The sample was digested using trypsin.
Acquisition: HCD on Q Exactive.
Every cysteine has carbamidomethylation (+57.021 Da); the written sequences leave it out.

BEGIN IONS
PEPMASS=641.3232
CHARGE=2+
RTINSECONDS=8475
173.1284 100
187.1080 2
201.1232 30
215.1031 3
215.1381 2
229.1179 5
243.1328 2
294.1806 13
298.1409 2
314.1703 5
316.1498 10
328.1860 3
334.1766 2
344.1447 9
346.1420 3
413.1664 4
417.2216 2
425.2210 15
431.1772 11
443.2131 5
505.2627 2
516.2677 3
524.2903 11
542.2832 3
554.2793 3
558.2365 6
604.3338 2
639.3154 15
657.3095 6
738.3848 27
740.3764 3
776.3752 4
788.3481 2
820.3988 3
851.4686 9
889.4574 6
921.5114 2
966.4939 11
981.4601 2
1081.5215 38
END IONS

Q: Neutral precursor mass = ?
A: 1280.632 Da = 2 × (m/z − 1.00728).

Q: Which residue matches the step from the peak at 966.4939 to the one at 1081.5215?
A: The difference is 115.0276, which corresponds to aspartate (D), residue mass 115.0269.

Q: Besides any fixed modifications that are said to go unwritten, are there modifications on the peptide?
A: The answer is no.

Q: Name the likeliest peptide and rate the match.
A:
  SLDDIVDVMFK - 99%

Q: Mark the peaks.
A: 173.1284 is a2, 1081.5215 is y9, 201.1232 is b2, 738.3848 is y6, 639.3154 is y5, 425.2210 is y3, 294.1806 is y2, 431.1772 is b4, 524.2903 is y4, 966.4939 is y8, 316.1498 is b3, 851.4686 is y7, 344.1447 is int LDD, 443.2131 is int DDIV, 229.1179 is int LD, 314.1703 is int VDV, 413.1664 is b4-H2O, 346.1420 is int DVM, 215.1031 is int VD, 328.1860 is int DIV, 187.1080 is int VD-CO, 298.1409 is b3-H2O

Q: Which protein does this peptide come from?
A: Malonyl CoA-acyl carrier protein transacylase (fabD, O67041), residues 56 to 66.

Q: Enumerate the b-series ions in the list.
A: b2, b3 and b4.